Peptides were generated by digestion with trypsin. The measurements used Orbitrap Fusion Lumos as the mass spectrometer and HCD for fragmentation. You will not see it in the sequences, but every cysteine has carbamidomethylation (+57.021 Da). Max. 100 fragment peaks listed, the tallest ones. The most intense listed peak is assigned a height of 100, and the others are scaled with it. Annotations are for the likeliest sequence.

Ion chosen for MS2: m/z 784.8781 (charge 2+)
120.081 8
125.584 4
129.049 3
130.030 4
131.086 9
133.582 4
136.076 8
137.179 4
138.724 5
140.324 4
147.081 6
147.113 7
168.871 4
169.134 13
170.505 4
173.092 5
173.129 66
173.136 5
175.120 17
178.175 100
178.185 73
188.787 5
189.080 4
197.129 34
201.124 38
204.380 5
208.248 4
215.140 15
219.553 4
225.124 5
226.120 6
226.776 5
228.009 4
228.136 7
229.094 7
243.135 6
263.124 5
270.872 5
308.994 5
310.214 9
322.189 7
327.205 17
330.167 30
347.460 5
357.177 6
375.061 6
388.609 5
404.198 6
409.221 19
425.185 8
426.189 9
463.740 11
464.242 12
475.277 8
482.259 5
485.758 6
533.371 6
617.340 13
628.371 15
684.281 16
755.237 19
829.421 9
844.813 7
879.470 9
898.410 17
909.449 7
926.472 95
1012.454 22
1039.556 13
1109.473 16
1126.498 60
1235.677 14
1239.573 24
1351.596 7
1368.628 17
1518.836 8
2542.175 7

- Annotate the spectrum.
  175.120,y1
322.189,y2
409.221,y3
684.281,y5
898.410,y7
1012.454,y8
1126.498,y9
1239.573,y10
1368.628,y11
201.124,b2
330.167,b3
1109.473,y9-NH3
1351.596,y11-NH3
173.129,a2
357.177,internal EIN
120.081,imm F

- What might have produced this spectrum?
  SIEINNITCDSFR
Estimated confidence: high